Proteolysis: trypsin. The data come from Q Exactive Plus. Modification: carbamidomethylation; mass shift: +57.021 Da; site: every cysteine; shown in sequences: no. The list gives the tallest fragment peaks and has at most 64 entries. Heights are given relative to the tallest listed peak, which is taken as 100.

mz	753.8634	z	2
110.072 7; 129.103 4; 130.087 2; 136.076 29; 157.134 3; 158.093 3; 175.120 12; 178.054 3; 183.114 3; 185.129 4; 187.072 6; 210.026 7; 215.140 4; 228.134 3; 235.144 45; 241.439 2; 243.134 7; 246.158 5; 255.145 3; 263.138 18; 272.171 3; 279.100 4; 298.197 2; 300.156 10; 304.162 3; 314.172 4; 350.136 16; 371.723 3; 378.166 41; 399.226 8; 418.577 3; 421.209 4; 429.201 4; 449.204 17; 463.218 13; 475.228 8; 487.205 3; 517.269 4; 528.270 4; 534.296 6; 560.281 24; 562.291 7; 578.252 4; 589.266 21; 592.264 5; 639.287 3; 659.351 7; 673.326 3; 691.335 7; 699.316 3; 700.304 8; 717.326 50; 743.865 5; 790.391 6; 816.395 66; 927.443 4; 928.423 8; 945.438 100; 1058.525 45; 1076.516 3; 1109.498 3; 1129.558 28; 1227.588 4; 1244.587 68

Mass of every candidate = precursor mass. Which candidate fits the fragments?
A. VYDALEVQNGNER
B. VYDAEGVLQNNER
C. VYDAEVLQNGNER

VYDALEVQNGNER, labeled A. Matched b and y ions: 16 for A, 9 for B and 13 for C.

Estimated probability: 99%
Marked peaks:
136.08 → imm. Y
157.13 → AL-CO internal
158.09 → y_1-NH3
175.12 → y_1
185.13 → AL internal
187.07 → DA internal
215.14 → LE-CO internal
228.13 → VQ internal
235.14 → a_2
243.13 → LE internal
263.14 → b_2
279.10 → YD internal
300.16 → DAL internal
304.16 → y_2
314.17 → ALE internal
350.14 → YDA internal
378.17 → b_3
421.21 → a_4
429.20 → DALE internal
449.20 → b_4
463.22 → YDAL internal
475.23 → y_4
534.30 → a_5
562.29 → b_5
589.27 → y_5
673.33 → b_6-H2O
691.34 → b_6
699.32 → y_6-H2O
700.30 → y_6-NH3
717.33 → y_6
790.39 → b_7
816.40 → y_7
927.44 → y_8-H2O
928.42 → y_8-NH3
945.44 → y_8
1058.53 → y_9
1129.56 → y_10
1244.59 → y_11